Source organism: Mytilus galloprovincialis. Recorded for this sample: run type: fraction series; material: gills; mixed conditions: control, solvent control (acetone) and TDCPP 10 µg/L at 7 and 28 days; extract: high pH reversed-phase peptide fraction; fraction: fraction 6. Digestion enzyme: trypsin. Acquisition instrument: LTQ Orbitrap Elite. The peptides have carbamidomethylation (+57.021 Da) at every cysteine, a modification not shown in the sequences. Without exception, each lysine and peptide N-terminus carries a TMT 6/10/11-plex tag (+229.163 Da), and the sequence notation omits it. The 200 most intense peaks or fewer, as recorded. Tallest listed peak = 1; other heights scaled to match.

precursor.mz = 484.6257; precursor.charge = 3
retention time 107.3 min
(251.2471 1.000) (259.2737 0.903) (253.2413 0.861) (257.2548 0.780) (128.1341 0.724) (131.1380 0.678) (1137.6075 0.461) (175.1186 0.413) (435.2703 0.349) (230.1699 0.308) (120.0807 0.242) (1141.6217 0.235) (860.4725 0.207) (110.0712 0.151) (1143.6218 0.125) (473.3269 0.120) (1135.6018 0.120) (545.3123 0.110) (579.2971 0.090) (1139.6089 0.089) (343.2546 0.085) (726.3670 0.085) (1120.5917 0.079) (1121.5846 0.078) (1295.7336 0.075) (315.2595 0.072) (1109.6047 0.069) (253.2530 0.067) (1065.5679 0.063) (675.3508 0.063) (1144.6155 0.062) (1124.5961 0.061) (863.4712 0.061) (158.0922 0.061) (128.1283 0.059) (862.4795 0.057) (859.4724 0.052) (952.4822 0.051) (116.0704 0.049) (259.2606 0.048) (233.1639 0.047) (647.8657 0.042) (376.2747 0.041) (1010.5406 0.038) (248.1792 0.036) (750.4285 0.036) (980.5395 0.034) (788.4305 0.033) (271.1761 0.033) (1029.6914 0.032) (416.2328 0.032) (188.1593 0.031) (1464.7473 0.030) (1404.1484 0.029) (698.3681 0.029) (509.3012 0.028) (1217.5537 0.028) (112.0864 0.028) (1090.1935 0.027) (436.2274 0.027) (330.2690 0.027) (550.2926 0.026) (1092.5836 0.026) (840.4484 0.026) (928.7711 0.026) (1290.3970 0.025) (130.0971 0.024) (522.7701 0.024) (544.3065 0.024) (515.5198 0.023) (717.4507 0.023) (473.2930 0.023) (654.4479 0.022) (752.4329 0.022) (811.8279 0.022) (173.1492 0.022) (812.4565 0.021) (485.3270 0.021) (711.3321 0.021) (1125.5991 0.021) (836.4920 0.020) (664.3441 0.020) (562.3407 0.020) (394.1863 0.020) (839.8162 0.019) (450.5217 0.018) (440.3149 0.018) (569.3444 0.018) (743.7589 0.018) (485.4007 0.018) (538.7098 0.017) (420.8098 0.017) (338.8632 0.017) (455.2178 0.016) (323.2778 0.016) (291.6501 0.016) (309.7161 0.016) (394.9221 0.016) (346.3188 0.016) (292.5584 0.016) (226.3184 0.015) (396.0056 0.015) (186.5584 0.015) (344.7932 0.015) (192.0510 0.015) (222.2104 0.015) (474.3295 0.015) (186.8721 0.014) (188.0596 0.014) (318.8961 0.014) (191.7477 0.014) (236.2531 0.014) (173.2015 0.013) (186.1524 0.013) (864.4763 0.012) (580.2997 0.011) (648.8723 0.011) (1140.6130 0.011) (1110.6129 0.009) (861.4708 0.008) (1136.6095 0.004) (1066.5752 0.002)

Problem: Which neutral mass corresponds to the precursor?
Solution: The neutral mass is 1450.855 Da, from (m/z − 1.00728) × 3.

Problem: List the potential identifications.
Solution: LSDKDFLR
Match confidence: probable
Other candidates: -

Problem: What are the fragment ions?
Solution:
- 175.1186: y(1)
- 435.2703: y(3)
- 550.2926: y(4)
- 1109.6047: y(7)
- 343.2546: b(1)
- 545.3123: b(3)
- 509.3012: b(5)^2
- 158.0922: y(1)-NH3
- 271.1761: y(2)-NH3
- 1092.5836: y(7)-NH3
- 315.2595: a(1)
- 112.0864: immonium R-NH3
- 120.0807: immonium F
- 230.1699: intact tag
- 128.1283: reporter ion
- 128.1341: reporter ion
- 131.1380: reporter ion
- 1110.6129: y(7) iso1

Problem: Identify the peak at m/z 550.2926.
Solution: m/z 550.2926 represents y(4), namely the last 4 residues (DFLR), charge 1+.